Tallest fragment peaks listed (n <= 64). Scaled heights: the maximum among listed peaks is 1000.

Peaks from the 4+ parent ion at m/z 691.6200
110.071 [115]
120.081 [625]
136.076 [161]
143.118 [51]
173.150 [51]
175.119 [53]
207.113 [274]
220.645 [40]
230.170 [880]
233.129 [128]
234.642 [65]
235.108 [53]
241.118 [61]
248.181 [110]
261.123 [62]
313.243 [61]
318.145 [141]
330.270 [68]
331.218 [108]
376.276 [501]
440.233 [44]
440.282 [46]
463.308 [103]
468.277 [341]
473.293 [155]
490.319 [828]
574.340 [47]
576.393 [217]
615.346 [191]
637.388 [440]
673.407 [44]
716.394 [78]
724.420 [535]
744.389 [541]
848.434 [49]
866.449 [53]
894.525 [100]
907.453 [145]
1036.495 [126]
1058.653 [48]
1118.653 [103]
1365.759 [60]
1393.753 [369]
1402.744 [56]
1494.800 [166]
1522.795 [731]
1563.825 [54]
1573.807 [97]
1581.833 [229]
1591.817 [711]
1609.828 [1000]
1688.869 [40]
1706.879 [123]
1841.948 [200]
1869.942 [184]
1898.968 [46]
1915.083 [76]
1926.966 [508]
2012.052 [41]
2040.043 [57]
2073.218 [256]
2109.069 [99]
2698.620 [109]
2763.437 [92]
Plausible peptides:
#1 (+229.16)-THFEYEK(+229.16)ESPYGLSFNK(+229.16) 99%
Modifications: a TMT 6/10/11-plex tag on the N-terminus, a TMT 6/10/11-plex tag on K7 and a TMT 6/10/11-plex tag on K17
Precursor error: -0.6 ppm
Backbone bonds with an ion: 16 of 16
Source protein: Tight junction protein 1 (TJP1, Q07157)
Stretches of unproven order: none
Interpreted peaks: b9 at 1609.83 | tag ion at 230.17 | y2 at 490.32 | b8 at 1522.80 | b9-18 at 1591.82 | Imm-F at 120.08 | b4 at 744.39 | y4 at 724.42 | b12 at 1926.97 | y1 at 376.28 | y3 at 637.39 | b7 at 1393.75 | b2 at 468.28 | internal-SF-28 at 207.11 | a9 at 1581.83 | a11 at 1841.95 | b3 at 615.35 | b11 at 1869.94 | a8 at 1494.80 | Imm-Y at 136.08 | y2-17 at 473.29 | b5 at 907.45 | internal-PYG at 318.15 | internal-PY-28 at 233.13 | b6 at 1036.50 | b10 at 1706.88 | Imm-H at 110.07 | b1 at 331.22 | y6 at 894.53 | b14-18 at 2109.07 | a4 at 716.39 | b2^2+ at 234.64 | internal-PY at 261.12 | a7 at 1365.76 | b13 at 2040.04 | internal-SF at 235.11 | internal-K(+229.16)ES at 574.34 | a12 at 1898.97 | a2 at 440.28 | a13 at 2012.05 | b10-18 at 1688.87

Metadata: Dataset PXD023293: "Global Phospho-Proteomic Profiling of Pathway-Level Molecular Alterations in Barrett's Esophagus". Organism: Homo sapiens. Protein cleavage by trypsin. Data acquired on Q Exactive HF-X. Fragment peaks have been charge-reduced to 1+ wherever their charge could be determined.